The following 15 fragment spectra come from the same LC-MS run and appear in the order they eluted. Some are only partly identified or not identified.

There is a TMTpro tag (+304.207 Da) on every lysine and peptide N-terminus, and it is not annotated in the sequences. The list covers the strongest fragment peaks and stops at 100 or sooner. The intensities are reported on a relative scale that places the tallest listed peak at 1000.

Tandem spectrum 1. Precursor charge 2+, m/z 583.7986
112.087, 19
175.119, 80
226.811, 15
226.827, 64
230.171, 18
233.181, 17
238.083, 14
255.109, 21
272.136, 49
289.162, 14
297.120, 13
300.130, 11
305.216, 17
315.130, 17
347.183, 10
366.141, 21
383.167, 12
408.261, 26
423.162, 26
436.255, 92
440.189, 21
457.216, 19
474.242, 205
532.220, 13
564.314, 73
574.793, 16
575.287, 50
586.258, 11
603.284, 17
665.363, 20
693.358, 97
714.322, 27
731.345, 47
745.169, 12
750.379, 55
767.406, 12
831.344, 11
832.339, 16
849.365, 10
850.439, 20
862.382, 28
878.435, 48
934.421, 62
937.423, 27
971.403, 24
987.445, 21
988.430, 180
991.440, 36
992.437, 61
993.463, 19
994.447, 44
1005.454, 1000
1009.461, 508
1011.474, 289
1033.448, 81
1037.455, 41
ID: MQEGQNR
ID confidence: confident, 99%
Elemental formula: C40[13C]7H80N14[15N]2O16S; Precursor error: -0.7 ppm; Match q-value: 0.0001
What each peak is: y1 = 175.119 | y2 = 289.162 | y4 = 474.242 | y5 = 603.284 | y6 = 731.345 | b1 = 436.255 | b2 = 564.314 | b3 = 693.358 | b4 = 750.379 | b5 = 878.435 | y2-NH3 = 272.136 | y4-NH3 = 457.216 | y5-NH3 = 586.258 | y6-NH3 = 714.322 | a1 = 408.261 | a3 = 665.363 | a5 = 850.439 | precursor-H2O(2+) = 574.793 | precursor-NH3(2+) = 575.287 | internal QEG-H2O = 297.120 | internal GQN = 300.130 | internal QEG = 315.130 | imm. R-NH3 = 112.087 | tag ion = 305.216

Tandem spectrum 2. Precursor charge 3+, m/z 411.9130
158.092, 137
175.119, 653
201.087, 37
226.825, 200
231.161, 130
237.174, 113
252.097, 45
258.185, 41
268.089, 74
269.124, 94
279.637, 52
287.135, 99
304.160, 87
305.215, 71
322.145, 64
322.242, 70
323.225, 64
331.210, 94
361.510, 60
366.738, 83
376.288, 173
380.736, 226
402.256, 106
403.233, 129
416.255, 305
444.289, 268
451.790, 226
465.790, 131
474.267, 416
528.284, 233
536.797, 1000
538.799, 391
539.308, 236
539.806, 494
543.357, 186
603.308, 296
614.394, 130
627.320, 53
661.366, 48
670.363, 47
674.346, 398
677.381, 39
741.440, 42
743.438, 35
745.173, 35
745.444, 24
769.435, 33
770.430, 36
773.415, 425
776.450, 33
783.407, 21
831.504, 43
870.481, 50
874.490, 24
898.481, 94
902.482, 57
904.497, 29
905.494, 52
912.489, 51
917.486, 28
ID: RVAEAVER
ID confidence: confident, 99%
Elemental formula: C46[13C]7H93N15[15N]2O16; Precursor error: +0.8 ppm; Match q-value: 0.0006
What each peak is: y1 = 175.119 | y2 = 304.160 | y3 = 403.233 | y4 = 474.267 | y5 = 603.308 | y6 = 674.346 | y7 = 773.415 | b1(2+) = 231.161 | b4(2+) = 380.736 | b5 = 831.504 | b5(2+) = 416.255 | b6(2+) = 465.790 | y1-NH3 = 158.092 | y2-NH3 = 287.135 | b2-NH3 = 543.357 | b3-NH3 = 614.394 | b4-NH3 = 743.438 | internal AE = 201.087 | tag ion = 305.215

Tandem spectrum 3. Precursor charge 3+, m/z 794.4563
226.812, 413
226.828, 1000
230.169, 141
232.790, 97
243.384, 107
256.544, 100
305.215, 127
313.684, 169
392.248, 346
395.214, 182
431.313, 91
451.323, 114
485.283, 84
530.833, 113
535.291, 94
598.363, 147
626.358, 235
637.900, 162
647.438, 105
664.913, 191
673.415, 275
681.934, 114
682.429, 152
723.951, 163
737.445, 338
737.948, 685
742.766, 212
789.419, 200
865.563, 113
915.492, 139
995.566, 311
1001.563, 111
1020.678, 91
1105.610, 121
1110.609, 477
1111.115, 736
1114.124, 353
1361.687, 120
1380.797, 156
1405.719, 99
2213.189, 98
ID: SPHYIVMNDKKH
ID confidence: fairly confident, 90%
Elemental formula: C89[13C]21H176N22[15N]6O27S; Precursor error: -1.5 ppm; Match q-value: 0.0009
What each peak is: y3 = 1020.678 | y6 = 1380.797 | y11(2+) = 995.566 | b1 = 392.248 | b3 = 626.358 | b3(2+) = 313.684 | b4 = 789.419 | b4(2+) = 395.214 | b6 = 1001.563 | b9 = 1361.687 | a3 = 598.363 | tag ion = 305.215

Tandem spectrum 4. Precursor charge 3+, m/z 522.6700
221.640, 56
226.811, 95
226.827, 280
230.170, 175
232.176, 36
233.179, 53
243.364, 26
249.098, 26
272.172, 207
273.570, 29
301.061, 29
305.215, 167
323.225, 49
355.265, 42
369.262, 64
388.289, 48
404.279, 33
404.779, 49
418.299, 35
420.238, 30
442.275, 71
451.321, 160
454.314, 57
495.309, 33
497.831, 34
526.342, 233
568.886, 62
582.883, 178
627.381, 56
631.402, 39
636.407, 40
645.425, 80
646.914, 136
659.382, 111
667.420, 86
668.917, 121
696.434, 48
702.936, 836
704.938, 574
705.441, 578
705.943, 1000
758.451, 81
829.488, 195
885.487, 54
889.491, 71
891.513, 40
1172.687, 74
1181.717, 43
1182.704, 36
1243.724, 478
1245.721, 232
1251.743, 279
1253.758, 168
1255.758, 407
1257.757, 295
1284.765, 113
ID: KAVSGLQVR
ID confidence: fairly confident, 90%
Elemental formula: C57[13C]14H126N16[15N]4O18; Precursor error: -1.8 ppm; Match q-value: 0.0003
What each peak is: y6 = 659.382 | y7 = 758.451 | y8 = 829.488 | b1(2+) = 369.262 | b2(2+) = 404.779 | b3(2+) = 454.314 | b4(2+) = 497.831 | b5(2+) = 526.342 | b6(2+) = 582.883 | b7(2+) = 646.914 | tag ion = 305.215

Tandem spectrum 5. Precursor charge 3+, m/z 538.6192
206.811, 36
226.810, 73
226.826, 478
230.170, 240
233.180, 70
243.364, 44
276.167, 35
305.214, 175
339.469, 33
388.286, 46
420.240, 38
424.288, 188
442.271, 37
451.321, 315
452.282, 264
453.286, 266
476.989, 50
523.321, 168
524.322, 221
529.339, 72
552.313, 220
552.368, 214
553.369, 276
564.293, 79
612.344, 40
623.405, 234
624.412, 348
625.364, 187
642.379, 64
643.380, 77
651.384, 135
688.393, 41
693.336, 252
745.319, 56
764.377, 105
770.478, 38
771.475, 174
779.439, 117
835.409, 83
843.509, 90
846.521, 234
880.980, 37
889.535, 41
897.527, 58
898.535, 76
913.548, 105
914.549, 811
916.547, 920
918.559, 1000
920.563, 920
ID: DGSEAAQVYITR
ID confidence: fairly confident, 90%
Elemental formula: C63[13C]7H113N17[15N]2O24; Precursor error: -1.5 ppm; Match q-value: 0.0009
What each peak is: y2 = 276.167 | y4 = 552.313 | y5 = 651.384 | y6 = 779.439 | b1 = 420.240 | b3 = 564.293 | b4 = 693.336 | b5 = 764.377 | b6 = 835.409 | tag ion = 305.214

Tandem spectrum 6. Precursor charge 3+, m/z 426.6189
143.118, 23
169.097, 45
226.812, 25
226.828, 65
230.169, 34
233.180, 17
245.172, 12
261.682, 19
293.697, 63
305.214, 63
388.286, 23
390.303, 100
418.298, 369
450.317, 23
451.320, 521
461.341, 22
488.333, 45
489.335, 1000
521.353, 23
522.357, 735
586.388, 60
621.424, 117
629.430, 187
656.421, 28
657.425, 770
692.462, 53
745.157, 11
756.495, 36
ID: IAPAVAK
ID confidence: confident, 99%
Elemental formula: C47[13C]14H106N10[15N]4O14; Precursor error: -1.2 ppm; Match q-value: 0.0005
What each peak is: y1 = 451.320 | y2 = 522.357 | y2(2+) = 261.682 | y3 = 621.424 | y4 = 692.462 | b1 = 418.298 | b2 = 489.335 | b3 = 586.388 | b4 = 657.425 | b5 = 756.495 | a1 = 390.303 | a2 = 461.341 | a4 = 629.430 | internal AP = 169.097 | tag ion = 305.214

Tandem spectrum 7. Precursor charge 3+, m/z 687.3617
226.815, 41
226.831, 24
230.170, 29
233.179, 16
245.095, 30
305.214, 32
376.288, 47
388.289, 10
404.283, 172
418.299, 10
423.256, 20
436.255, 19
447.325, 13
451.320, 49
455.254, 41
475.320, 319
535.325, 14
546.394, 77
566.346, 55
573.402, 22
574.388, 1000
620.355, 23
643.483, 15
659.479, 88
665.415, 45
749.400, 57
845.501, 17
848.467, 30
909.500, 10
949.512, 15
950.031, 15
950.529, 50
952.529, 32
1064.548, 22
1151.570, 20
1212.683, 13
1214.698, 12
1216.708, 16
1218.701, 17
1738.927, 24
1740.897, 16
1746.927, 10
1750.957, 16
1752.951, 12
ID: LSDEVTDSPM(ox)VDK
ID confidence: fairly confident, 90%
Elemental formula: C75[13C]14H148N16[15N]4O32S; Precursor error: -0.4 ppm; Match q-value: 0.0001
What each peak is: y1 = 451.320 | y2 = 566.346 | y3 = 665.415 | y5 = 909.500 | y5(2+) = 455.254 | b1 = 418.299 | b3 = 620.355 | b4 = 749.400 | b5 = 848.467 | b6 = 949.512 | b7 = 1064.548 | b8 = 1151.570 | y5-CH4SO = 845.501 | y5-CH4SO(2+) = 423.256 | tag ion = 305.214

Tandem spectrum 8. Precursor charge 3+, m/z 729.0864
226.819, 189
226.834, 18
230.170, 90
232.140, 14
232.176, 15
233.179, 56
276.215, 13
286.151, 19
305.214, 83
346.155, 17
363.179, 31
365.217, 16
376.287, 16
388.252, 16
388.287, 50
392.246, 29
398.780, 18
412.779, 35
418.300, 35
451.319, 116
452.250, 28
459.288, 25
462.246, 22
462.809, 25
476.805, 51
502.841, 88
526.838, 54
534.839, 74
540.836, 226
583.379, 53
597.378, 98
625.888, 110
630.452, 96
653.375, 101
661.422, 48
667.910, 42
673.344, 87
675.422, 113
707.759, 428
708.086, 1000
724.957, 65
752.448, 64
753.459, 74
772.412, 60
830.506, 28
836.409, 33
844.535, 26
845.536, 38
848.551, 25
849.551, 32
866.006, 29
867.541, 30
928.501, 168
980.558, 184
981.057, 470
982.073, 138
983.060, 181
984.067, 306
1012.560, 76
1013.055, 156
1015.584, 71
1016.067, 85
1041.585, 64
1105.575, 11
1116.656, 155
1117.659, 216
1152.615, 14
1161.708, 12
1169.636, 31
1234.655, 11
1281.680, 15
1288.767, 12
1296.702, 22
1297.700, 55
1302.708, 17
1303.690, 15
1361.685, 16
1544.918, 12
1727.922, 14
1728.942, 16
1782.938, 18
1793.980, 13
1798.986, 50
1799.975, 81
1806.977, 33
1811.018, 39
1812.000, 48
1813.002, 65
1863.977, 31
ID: SKQQIGVVGM(ox)AVMGR
ID confidence: fairly confident, 90%
Elemental formula: C81[13C]14H167N23[15N]4O26S2; Precursor error: +0.3 ppm; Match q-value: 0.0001
What each peak is: y2 = 232.140 | y3 = 363.179 | y4 = 462.246 | y8 = 836.409 | y11 = 1105.575 | y13 = 1361.685 | y14 = 1793.980 | b1 = 392.246 | b2(2+) = 412.779 | b3(2+) = 476.805 | b4(2+) = 540.836 | b5(2+) = 597.378 | b6(2+) = 625.888 | b7(2+) = 675.422 | b8(2+) = 724.957 | b9(2+) = 753.459 | y3-NH3 = 346.155 | y7-CH4SO = 673.344 | y8-CH4SO = 772.412 | y10-CH4SO = 928.501 | y11-CH4SO = 1041.585 | y12-CH4SO = 1169.636 | y13-CH4SO = 1297.700 | tag ion = 305.214

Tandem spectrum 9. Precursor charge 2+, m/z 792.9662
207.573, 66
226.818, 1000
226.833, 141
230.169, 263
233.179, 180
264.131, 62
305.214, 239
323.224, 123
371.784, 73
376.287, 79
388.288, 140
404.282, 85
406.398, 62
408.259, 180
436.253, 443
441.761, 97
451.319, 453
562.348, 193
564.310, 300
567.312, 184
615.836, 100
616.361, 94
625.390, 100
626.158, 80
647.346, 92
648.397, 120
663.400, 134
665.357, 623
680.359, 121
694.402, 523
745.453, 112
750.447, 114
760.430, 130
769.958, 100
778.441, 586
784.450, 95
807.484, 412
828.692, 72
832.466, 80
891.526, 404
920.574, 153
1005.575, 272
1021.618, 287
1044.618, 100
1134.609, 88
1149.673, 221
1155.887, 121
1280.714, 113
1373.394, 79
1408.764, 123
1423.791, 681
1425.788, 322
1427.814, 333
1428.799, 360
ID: QTMLINEK
ID confidence: tentative, 50%
Could also be: QMTLINEK [tentative, 45%]
What each peak is (best match): y1 = 451.319 | y3 = 694.402 | y4 = 807.484 | y5 = 920.574 | b3 = 665.357 | b4 = 778.441 | b5 = 891.526 | b6 = 1005.575 | b7 = 1134.609 | y2-H2O = 562.348 | b3-H2O = 647.346 | b4-H2O = 760.430 | a4 = 750.447 | precursor-NH3(2+) = 784.450 | tag ion = 305.214

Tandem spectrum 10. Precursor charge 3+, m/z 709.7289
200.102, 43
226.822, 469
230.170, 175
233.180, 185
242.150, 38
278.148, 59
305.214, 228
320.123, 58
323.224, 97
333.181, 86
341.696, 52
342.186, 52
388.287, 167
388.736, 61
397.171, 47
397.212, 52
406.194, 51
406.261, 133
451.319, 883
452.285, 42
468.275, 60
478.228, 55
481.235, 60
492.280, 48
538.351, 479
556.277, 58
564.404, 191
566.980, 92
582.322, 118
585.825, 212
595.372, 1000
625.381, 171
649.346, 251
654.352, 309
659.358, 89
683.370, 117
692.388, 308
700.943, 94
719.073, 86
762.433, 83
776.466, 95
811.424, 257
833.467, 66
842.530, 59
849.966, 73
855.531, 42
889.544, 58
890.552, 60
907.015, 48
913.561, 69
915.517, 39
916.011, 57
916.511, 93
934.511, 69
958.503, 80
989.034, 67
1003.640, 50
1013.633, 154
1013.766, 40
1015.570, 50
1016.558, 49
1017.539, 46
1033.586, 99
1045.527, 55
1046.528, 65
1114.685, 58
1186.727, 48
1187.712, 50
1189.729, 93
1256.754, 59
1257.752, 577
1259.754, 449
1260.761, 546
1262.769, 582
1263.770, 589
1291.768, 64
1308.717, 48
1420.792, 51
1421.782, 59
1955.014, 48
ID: YNTQFSLNYQLK
ID confidence: confident, 99%
Elemental formula: C86[13C]14H153N19[15N]4O27; Precursor error: -0.4 ppm; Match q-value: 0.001
What each peak is: y1 = 451.319 | y2 = 564.404 | y4 = 855.531 | b1 = 468.275 | b2 = 582.322 | b3 = 683.370 | b4 = 811.424 | b5 = 958.503 | b6 = 1045.527 | a6 = 1017.539 | tag ion = 305.214 | b6 iso1 = 1046.528

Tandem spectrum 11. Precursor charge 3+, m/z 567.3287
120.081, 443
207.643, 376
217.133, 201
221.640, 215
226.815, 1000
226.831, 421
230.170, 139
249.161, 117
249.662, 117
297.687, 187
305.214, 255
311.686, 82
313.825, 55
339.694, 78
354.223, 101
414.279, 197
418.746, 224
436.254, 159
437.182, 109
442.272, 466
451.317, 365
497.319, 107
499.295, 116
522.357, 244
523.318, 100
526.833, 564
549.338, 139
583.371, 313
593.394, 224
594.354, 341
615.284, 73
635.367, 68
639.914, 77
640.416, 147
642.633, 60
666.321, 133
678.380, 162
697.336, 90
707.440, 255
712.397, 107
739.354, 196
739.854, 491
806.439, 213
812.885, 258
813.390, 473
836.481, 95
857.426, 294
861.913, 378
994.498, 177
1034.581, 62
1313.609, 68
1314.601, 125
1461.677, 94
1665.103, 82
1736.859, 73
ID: MLEQMGIAAK
ID confidence: fairly confident, 90%
Elemental formula: C62[13C]14H132N14[15N]4O20S2; Precursor error: -0.9 ppm; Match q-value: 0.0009
What each peak is: y1 = 451.317 | y2 = 522.357 | y3 = 593.394 | b1 = 436.254 | b2 = 549.338 | b3 = 678.380 | b4 = 806.439 | b6 = 994.498 | tag ion = 305.214

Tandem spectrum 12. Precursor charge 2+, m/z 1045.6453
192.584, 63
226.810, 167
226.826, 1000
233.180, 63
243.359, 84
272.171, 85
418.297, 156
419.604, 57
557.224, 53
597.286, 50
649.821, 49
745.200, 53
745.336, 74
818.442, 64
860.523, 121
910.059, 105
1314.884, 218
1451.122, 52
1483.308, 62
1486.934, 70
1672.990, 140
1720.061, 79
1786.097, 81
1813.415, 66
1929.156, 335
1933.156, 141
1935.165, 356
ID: LGEGDKVVSLIVPR
ID confidence: fairly confident, 90%
Elemental formula: C82[13C]14H166N20[15N]4O26; Precursor error: +0.2 ppm; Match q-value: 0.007
What each peak is: y2 = 272.171 | y9 = 1314.884 | y11 = 1486.934 | y13 = 1672.990 | b1 = 418.297 | b11 = 1720.061 | b11(2+) = 860.523 | b12(2+) = 910.059

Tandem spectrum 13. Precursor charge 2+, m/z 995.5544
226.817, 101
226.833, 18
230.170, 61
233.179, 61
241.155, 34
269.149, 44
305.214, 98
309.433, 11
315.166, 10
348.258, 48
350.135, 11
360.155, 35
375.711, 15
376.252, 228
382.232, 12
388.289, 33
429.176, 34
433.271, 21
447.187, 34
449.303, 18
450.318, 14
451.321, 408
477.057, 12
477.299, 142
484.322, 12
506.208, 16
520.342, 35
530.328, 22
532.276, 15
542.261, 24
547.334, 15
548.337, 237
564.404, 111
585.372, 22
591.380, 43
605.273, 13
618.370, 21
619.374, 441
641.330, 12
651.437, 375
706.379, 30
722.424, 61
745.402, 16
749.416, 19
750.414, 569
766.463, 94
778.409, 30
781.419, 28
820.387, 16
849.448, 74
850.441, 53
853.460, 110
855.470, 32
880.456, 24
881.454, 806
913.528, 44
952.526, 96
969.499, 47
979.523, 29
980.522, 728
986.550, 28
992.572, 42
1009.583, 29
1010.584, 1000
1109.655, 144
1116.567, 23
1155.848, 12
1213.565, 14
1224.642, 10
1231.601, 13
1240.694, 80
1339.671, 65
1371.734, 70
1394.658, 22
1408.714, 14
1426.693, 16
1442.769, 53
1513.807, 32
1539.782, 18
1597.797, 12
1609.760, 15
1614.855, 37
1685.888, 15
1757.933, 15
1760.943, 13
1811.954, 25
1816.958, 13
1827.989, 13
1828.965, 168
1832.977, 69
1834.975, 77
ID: ATAAMMVPFDSIK
ID confidence: confident, 99%
Elemental formula: C77[13C]14H150N16[15N]4O24S2; Precursor error: +0.9 ppm; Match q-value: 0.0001
What each peak is: y1 = 451.321 | y2 = 564.404 | y3 = 651.437 | y4 = 766.463 | y5 = 913.528 | y6 = 1010.584 | y7 = 1109.655 | y8 = 1240.694 | y9 = 1371.734 | y10 = 1442.769 | y11 = 1513.807 | y12 = 1614.855 | b1 = 376.252 | b2 = 477.299 | b3 = 548.337 | b4 = 619.374 | b5 = 750.414 | b6 = 881.454 | b7 = 980.522 | b9 = 1224.642 | b10 = 1339.671 | b11 = 1426.693 | b12 = 1539.782 | y6-H2O = 992.572 | b3-H2O = 530.328 | a1 = 348.258 | a2 = 449.303 | a3 = 520.342 | a4 = 591.380 | a5 = 722.424 | a6 = 853.460 | a7 = 952.526 | precursor-H2O(2+) = 986.550 | internal FDS = 350.135 | internal PFD = 360.155 | internal PFDS = 447.187 | tag ion = 305.214

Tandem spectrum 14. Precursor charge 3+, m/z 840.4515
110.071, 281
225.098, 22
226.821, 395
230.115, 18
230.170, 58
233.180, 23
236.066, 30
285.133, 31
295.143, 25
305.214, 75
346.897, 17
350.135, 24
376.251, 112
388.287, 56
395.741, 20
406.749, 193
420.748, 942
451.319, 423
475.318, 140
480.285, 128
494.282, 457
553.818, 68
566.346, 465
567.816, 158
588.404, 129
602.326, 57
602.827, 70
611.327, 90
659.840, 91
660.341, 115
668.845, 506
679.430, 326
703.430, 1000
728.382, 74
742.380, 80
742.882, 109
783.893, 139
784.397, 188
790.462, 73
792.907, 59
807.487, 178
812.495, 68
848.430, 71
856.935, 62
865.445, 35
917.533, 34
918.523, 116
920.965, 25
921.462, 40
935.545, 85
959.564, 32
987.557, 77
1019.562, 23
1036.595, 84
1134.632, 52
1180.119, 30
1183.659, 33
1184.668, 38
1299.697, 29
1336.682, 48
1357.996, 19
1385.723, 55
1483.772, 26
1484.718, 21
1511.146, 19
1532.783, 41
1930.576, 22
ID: AVLDHFFSDFTQQLDK
ID confidence: confident, 99%
Elemental formula: C104[13C]14H177N23[15N]4O33; Precursor error: -1.1 ppm; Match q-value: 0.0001
What each peak is: y1 = 451.319 | y2 = 566.346 | y3 = 679.430 | y4 = 807.487 | y5 = 935.545 | y6 = 1036.595 | y7 = 1183.659 | y9 = 1385.723 | y10 = 1532.783 | b1 = 376.251 | b2 = 475.318 | b3 = 588.404 | b4 = 703.430 | b5(2+) = 420.748 | b6 = 987.557 | b6(2+) = 494.282 | b7 = 1134.632 | b7(2+) = 567.816 | b8(2+) = 611.327 | b9 = 1336.682 | b9(2+) = 668.845 | b10(2+) = 742.380 | b11(2+) = 792.907 | b12(2+) = 856.935 | b13(2+) = 920.965 | y4-NH3 = 790.462 | y5-H2O = 917.533 | y5-NH3 = 918.523 | y6-NH3 = 1019.562 | b8-H2O(2+) = 602.326 | b9-H2O(2+) = 659.840 | b11-H2O(2+) = 783.893 | a6 = 959.564 | internal TQ = 230.115 | internal HF = 285.133 | internal FF = 295.143 | internal FSD = 350.135 | imm. H = 110.071 | tag ion = 305.214 | b8-H2O(2+) iso1 = 602.827 | b9-H2O(2+) iso1 = 660.341 | b10(2+) iso1 = 742.882 | b11-H2O(2+) iso1 = 784.397 | b13(2+) iso1 = 921.462 | y7 iso1 = 1184.668

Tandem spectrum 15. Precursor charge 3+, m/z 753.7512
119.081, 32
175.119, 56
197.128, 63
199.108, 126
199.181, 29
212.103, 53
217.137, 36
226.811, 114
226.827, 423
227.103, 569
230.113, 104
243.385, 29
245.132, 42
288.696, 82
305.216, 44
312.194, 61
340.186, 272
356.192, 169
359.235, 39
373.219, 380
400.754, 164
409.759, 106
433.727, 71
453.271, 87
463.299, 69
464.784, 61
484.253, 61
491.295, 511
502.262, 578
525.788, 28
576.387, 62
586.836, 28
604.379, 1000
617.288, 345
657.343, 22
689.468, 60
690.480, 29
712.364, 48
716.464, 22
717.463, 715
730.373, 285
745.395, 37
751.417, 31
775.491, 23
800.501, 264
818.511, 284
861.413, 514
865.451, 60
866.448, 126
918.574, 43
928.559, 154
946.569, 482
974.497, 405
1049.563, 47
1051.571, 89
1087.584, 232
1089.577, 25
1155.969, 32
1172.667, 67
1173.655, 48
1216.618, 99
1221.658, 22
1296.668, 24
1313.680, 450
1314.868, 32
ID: WLLTQPEILMLDEPTR
ID confidence: confident, 99%
Elemental formula: C97[13C]7H168N22[15N]2O29S; Precursor error: +0.5 ppm; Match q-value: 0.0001
What each peak is: y1 = 175.119 | y3 = 373.219 | y4 = 502.262 | y5 = 617.288 | y6 = 730.373 | y7 = 861.413 | y8 = 974.497 | y9 = 1087.584 | y10 = 1216.618 | y11 = 1313.680 | y11(2+) = 657.343 | b1 = 491.295 | b2 = 604.379 | b3 = 717.463 | b4 = 818.511 | b5 = 946.569 | b7 = 1172.667 | y3-NH3 = 356.192 | y4-H2O = 484.253 | y6-H2O = 712.364 | b4-H2O = 800.501 | b5-H2O = 928.559 | a1 = 463.299 | a2 = 576.387 | a3 = 689.468 | a5 = 918.574 | internal PT = 199.108 | internal TQ-H2O = 212.103 | internal LM-CO = 217.137 | internal PE = 227.103 | internal TQ = 230.113 | internal LM = 245.132 | internal PEI = 340.186 | internal PEIL = 453.271 | tag ion = 305.216

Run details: The sample was digested using trypsin. The measurements were made on Orbitrap Fusion Lumos.